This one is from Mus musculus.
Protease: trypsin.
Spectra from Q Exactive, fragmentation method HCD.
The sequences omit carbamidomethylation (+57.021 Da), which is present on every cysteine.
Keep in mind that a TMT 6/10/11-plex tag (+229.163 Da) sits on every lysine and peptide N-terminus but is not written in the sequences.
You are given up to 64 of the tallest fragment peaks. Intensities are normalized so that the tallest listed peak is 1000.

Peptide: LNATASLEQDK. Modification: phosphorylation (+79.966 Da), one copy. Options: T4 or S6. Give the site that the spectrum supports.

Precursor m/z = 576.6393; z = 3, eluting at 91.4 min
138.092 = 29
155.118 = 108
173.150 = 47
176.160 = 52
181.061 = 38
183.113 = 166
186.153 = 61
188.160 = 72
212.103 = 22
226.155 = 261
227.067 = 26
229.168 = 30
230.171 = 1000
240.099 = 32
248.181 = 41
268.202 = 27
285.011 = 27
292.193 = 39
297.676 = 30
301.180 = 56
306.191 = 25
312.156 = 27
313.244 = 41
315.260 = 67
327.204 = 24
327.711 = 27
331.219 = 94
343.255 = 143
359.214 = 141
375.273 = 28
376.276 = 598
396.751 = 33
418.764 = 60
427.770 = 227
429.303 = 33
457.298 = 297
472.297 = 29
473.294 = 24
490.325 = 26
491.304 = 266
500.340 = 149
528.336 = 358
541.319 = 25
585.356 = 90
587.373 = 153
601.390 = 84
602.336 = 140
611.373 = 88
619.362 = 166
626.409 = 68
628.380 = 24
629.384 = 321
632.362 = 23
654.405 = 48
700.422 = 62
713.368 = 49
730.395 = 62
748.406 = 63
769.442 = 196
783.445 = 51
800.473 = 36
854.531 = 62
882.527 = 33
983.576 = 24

Ion(s) b4 at 629.384 and b5 at 700.422: match for S6, no match for T4. It sits on S6: LNATAS(ph)LEQDK.

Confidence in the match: confident, 99%
Peaks accounted for:
376.276: y1
491.304: y2
619.362: y3
748.406: y4
343.255: b1
457.298: b2
528.336: b3
629.384: b4
700.422: b5
473.294: y2-H2O
602.336: y3-NH3
301.180: y3-H2O++
730.395: y4-H2O
611.373: b4-H2O
769.442: b6-H3PO4
882.527: b7-H3PO4
315.260: a1
429.303: a2
500.340: a3
601.390: a4
230.171: tag ion